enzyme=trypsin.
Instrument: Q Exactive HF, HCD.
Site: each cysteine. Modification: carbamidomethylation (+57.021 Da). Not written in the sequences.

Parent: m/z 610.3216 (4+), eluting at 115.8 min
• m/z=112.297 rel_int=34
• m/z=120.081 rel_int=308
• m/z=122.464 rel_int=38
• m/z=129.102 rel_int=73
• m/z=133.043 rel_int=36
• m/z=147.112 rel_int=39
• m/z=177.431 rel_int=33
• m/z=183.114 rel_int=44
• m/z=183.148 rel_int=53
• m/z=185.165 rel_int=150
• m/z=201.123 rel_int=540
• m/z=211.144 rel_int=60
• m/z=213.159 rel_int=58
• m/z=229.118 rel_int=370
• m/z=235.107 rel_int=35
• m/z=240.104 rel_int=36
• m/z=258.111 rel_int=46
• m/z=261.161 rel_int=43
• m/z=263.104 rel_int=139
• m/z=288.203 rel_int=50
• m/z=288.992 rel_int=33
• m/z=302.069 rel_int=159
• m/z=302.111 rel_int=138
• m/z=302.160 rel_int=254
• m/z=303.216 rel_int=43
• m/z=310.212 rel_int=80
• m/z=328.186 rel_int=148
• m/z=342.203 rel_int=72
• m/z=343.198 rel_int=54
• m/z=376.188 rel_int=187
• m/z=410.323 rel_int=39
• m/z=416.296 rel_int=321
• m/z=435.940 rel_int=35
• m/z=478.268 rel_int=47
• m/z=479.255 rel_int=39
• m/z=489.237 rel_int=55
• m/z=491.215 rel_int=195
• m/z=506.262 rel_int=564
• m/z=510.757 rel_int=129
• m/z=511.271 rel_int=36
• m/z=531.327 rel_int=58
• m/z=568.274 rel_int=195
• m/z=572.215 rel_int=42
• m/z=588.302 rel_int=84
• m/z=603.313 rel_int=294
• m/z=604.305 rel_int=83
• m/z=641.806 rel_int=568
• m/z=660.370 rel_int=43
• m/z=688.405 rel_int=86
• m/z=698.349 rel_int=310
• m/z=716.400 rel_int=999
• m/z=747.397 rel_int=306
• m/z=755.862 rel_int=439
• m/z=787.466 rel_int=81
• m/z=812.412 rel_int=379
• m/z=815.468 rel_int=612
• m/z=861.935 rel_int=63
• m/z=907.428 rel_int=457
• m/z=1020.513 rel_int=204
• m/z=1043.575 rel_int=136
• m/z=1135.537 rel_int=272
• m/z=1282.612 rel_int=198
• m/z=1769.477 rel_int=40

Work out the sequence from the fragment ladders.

The 4+ precursor at m/z 610.3216 corresponds to a neutral mass of 2437.257 Da.

y series, reading in from the C-terminus, initial value water plus a proton (19.018):
y1 147.112: +128.094 = K
y2 303.216: +156.104 = R
y3 416.296: +113.080 = L/I
y4 531.327: +115.031 = D
y5 660.370: +129.043 = E
y6 747.397: +87.027 = S
y7 907.428: +160.031 = C(+57.02)
y8 1020.513: +113.085 = L/I
y9 1135.537: +115.024 = D
y10 1282.612: +147.075 = F
What is left from the last y ion to MH+: 1155.65 = a stretch that the mass alone does not identify

b series | from N-terminus | start H+ (1.007):
b(n) 343.198: +342.191 = a gap that could be R + W
b(n) 506.262: +163.064 = Y
b(n) 603.313: +97.051 = P
b(n) 716.400: +113.087 = L/I
b(n) 815.468: +99.068 = V
b(n) 1043.575: +228.107 = a gap that could be D + L/I, or E + V, or M + P

The complement of y 1282.612 lies 113.08 from b 1043.575: L/I

The steps fix [gap 342.191]YPLV[gap 228.107]LFDLCSEDLRK, where a mass stands for residues that they leave open. I and L are not distinguished.

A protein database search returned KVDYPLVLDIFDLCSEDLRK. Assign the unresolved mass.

Gap 342.191 -> KVD (342.190)
Gap 228.107 -> LD (228.111)
The whole peptide comes to 2437.256 Da, against 2437.257 measured.

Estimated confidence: 99%
Peak annotations:
120.081,immonium F
129.102,y1-H2O
133.043,immonium C(cam)
147.112,y1
185.165,internal-LV-CO
201.123,internal-LD-CO
211.144,b2-NH3
213.159,internal-LV
229.118,internal-LD
235.107,internal-FD-CO
261.161,internal-IF
263.104,internal-FD
302.160,b5^2
303.216,y2
310.212,internal-PLV
328.186,internal-VLD
342.203,internal-LDI
343.198,b3
376.188,internal-DIF
416.296,y3
478.268,a4
489.237,b4-NH3
491.215,internal-DIFD
506.262,b4
510.757,y8^2
531.327,y4
568.274,y9^2
603.313,b5
641.806,y10^2
660.370,y5
688.405,a6
698.349,y11^2
716.400,b6
747.397,y6
755.862,y12^2
787.466,a7
812.412,y13^2
815.468,b7
861.935,y14^2
907.428,y7
1020.513,y8
1043.575,b9
1135.537,y9
1282.612,y10